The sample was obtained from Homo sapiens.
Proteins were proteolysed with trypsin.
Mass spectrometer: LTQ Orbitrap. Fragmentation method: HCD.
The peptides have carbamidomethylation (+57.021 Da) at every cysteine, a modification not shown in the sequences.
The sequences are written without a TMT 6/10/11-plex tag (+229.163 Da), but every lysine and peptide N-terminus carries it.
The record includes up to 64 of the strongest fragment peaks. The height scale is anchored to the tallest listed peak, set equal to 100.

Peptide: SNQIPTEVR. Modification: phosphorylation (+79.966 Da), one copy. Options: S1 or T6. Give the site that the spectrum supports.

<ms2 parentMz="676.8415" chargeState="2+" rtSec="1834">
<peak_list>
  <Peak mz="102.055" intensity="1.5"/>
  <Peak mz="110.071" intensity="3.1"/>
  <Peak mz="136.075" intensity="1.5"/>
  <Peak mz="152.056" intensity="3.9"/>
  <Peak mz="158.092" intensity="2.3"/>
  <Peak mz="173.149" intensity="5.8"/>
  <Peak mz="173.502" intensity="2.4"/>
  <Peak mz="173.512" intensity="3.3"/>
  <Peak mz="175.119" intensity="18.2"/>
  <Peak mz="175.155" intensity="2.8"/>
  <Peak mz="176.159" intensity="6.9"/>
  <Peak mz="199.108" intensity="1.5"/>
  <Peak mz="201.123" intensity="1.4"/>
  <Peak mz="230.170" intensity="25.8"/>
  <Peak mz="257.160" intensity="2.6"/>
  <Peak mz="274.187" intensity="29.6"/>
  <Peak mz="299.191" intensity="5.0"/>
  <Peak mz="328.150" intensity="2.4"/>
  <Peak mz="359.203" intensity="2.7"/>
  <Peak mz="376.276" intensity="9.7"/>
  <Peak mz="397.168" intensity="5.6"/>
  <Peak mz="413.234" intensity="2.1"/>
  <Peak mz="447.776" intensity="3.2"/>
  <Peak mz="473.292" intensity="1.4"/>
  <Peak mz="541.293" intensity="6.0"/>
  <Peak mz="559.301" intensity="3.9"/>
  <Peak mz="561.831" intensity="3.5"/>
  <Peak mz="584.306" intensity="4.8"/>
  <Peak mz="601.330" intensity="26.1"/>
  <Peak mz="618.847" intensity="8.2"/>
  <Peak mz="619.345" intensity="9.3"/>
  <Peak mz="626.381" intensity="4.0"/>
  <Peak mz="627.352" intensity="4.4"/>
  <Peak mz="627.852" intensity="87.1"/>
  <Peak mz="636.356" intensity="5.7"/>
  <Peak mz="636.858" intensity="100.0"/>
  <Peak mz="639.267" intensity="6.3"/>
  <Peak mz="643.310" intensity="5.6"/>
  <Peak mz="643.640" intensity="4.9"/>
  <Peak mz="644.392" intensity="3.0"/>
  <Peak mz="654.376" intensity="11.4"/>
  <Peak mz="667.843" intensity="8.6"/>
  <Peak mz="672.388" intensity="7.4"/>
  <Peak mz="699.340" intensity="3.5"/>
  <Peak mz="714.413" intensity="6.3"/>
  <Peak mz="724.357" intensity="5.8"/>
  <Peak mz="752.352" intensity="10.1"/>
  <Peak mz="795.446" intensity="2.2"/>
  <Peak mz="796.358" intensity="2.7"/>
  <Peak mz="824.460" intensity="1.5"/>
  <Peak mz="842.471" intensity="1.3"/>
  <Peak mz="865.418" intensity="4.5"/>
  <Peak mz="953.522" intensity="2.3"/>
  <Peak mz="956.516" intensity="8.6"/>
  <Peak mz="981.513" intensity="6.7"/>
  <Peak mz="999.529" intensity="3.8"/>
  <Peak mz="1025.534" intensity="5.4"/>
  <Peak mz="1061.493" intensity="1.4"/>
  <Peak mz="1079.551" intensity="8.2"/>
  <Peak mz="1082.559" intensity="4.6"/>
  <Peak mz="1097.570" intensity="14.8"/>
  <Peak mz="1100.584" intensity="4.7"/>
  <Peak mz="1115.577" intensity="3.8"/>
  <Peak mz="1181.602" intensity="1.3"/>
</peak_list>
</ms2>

It is S1, and not T6, that fits y5+ at 601.330, b4+ at 752.352 and y8+ at 956.516. The modification sits at S1, so the peptide is S[Phospho]NQIPTEVR.

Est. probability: 0.99
Fragment annotation: 175.119 y1+ +R | 274.187 y2+ +V | 601.330 y5+ +PTE | 714.413 y6+ +I | 842.471 y7+ +Q | 956.516 y8+ +N | 397.168 b1+ +S[Phospho] | 639.267 b3+ +NQ | 752.352 b4+ +I | 158.092 y1-NH3+ | 257.160 y2-NH3+ | 584.306 y5-NH3+ | 824.460 y7-H2O+ | 413.234 b2-H3PO4+ | 541.293 b3-H3PO4+ | 654.376 b4-H3PO4+ | 981.513 b7-H3PO4+ | 1061.493 b7-H2O+ | 724.357 a4+ | 627.852 parent-H3PO4++ | 199.108 int PT | 328.150 int PTE | 102.055 immonium E | 230.170 tag ion